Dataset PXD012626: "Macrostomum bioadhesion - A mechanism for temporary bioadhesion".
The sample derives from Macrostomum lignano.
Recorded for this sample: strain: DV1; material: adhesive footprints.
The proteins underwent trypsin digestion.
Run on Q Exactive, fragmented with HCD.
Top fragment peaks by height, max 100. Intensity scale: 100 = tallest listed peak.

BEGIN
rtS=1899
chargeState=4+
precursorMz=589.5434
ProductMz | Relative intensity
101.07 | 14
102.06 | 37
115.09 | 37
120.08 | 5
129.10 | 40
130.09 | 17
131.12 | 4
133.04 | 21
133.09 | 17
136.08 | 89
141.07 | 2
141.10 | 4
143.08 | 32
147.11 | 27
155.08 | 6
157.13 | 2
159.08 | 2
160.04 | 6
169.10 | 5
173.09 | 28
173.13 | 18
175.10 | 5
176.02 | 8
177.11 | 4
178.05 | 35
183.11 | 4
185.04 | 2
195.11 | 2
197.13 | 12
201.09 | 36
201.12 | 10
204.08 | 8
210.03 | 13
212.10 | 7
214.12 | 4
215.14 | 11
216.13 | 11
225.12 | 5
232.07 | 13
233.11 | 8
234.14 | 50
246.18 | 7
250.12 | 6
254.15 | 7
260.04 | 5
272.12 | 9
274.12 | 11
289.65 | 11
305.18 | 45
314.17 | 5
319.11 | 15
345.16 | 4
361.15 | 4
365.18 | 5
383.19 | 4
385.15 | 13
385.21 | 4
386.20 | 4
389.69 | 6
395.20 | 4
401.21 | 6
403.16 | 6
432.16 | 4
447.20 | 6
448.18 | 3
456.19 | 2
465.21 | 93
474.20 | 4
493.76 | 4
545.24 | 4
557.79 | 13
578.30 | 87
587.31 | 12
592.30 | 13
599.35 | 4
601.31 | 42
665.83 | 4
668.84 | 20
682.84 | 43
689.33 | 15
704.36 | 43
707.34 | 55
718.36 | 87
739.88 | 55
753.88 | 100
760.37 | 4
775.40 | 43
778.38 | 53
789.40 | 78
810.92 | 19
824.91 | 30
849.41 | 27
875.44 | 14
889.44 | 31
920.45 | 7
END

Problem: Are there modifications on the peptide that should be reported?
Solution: Yes, the following: carbamidomethylation on C8 and carbamidomethylation on C18.

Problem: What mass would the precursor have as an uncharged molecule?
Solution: 2354.144 Da [(m/z − 1.00728) × 4].

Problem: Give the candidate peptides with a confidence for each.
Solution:
  SLIREARC(cam)QSYAAAAEIC(cam)ASK (0.99)

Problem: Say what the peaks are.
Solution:
* 101.07 = imm. Q
* 102.06 = imm. E
* 115.09 = int(AA-CO)
* 129.10 = y1-H2O
* 130.09 = y1-NH3
* 133.04 = imm. C(cam)
* 136.08 = imm. Y
* 141.07 = int(AS-H2O)
* 143.08 = int(AA)
* 147.11 = y1
* 159.08 = int(AS)
* 173.09 = int(EA-CO)
* 173.13 = a2
* 183.11 = b2-H2O
* 201.09 = int(EA)
* 201.12 = b2
* 204.08 = int(C(cam)A-CO)
* 214.12 = int(AAA)
* 216.13 = y2-H2O
* 232.07 = int(C(cam)A)
* 233.11 = y4^2
* 234.14 = y2
* 272.12 = int(AAE)
* 274.12 = int(IC(cam))
* 289.65 = y5^2
* 305.18 = y3
* 314.17 = int(AEI)
* 319.11 = int(C(cam)AS)
* 345.16 = int(IC(cam)A)
* 385.15 = int(EIC(cam)-H2O)
* 385.21 = int(AAEI)
* 389.69 = y7^2
* 401.21 = b10^3
* 403.16 = int(EIC(cam))
* 447.20 = y4-H2O
* 448.18 = y4-NH3
* 465.21 = y4
* 474.20 = int(AEIC(cam))
* 493.76 = b8^2
* 557.79 = b9^2
* 578.30 = y5
* 592.30 = b10-H2O^2
* 599.35 = b5
* 601.31 = b10^2
* 682.84 = b11^2
* 689.33 = y6-H2O
* 707.34 = y6
* 718.36 = b12^2
* 753.88 = b13^2
* 760.37 = y7-H2O
* 778.38 = y7
* 789.40 = b14^2
* 824.91 = b15^2
* 849.41 = y8
* 889.44 = b16^2
* 920.45 = y9

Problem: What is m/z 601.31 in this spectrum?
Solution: The ion observed at m/z 601.31 is b10^2. It represents the first 10 residues (SLIREARCQS), charge 2+.

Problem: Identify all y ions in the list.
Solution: y1, y2, y3, y4, y5, y6, y7, y8 and y9.

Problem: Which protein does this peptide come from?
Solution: VWFD domain-containing protein (BOX15_Mlig026472g1, A0A267H9D8), residues 324 to 344 (shared; other genes: 2).

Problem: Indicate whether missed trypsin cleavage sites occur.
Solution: Missed after R4 and R7; count 2.